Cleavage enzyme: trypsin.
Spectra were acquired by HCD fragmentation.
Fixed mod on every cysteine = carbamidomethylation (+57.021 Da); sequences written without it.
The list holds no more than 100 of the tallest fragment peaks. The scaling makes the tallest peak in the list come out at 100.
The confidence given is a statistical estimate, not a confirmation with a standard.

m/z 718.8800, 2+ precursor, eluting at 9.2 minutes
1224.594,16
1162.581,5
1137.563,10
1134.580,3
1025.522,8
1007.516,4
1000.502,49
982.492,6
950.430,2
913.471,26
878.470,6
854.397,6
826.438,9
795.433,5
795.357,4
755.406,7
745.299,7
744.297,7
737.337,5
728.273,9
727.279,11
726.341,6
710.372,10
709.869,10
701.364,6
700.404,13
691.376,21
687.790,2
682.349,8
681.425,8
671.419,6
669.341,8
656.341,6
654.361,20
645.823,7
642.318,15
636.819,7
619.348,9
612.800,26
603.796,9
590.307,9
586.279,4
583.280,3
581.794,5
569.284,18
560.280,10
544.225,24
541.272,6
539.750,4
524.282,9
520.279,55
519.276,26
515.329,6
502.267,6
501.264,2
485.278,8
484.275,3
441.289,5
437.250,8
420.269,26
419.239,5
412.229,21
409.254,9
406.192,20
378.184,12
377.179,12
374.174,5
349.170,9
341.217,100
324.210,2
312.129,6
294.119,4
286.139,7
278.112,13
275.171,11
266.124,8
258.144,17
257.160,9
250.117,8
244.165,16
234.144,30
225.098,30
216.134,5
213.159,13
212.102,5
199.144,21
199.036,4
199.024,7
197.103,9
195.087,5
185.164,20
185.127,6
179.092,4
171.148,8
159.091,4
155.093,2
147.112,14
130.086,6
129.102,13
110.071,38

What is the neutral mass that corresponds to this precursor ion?
1435.745 Da, the result of (m/z minus 1.00728) times 2.

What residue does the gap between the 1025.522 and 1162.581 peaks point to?
The step is 137.059; histidine (H) has residue mass 137.059 and matches it.

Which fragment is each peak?
- 147.112: y1
- 275.171: y2
- 412.229: y3
- 541.272: y4
- 642.318: y5
- 755.406: y6
- 826.438: y7
- 913.471: y8
- 1000.502: y9
- 1137.563: y10
- 569.284: y10^2
- 1224.594: y11
- 612.800: y11^2
- 669.341: y12^2
- 213.159: b2
- 437.250: b4
- 524.282: b5
- 682.349: b7
- 795.433: b8
- 1025.522: b10
- 1162.581: b11
- 581.794: b11^2
- 645.823: b12^2
- 129.102: y1-H2O
- 130.086: y1-NH3
- 257.160: y2-H2O
- 258.144: y2-NH3
- 982.492: y9-H2O
- 560.280: y10-H2O^2
- 603.796: y11-H2O^2
- 419.239: b4-H2O
- 878.470: b9-H2O
- 1007.516: b10-H2O
- 636.819: b12-H2O^2
- 185.164: a2
- 409.254: a4
- 1134.580: a11
- 709.869: p-H2O^2
- 294.119: internal-SHS-H2O
- 312.129: internal-SHS
- 110.071: imm H
- 710.372: p-H2O^2 M+1

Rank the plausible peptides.
- VLSHSSALTEHQK, probability 99%

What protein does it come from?
Zinc finger protein 483 (ZNF483, Q8TF39), residues 367 to 379.

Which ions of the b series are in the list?
b2, b4, b5, b7, b8, b10, b11 and b12.